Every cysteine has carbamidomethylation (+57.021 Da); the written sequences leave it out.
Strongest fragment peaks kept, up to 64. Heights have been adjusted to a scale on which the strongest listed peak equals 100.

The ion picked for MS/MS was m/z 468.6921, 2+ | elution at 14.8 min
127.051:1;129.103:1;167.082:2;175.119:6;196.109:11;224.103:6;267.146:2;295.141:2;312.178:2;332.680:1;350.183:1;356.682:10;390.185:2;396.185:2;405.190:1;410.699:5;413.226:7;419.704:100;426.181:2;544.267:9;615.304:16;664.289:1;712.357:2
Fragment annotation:
m/z 175.119: y(1) +R
m/z 312.178: y(2) +H
m/z 413.226: y(3) +T
m/z 544.267: y(4) +M
m/z 615.304: y(5) +A
m/z 712.357: y(6) +P
m/z 356.682: y(6)(2+)
m/z 127.051: b(2)-98
m/z 224.103: b(3)-98
m/z 295.141: b(4)-98
m/z 426.181: b(5)-98
m/z 664.289: b(7)-98
m/z 419.704: prec-98(2+)
Possible identities:
- GS(ph)PAMTHR [99%]
Modified residues: phosphorylation on S2; Elemental formula: C34H58N13O14PS; Monoisotopic mass: 935.3685 Da; Share of listed intensity explained: 85%; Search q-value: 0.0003; Source protein: Electrogenic sodium bicarbonate cotransporter 1 (SLC4A4, Q9Y6R1); Organism: Homo sapiens; Observed mass: 935.370 Da

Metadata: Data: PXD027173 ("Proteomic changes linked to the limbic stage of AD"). The sample material stems from Homo sapiens. Proteins were digested with trypsin. Fragment spectra were generated by HCD and measured on Q Exactive HF.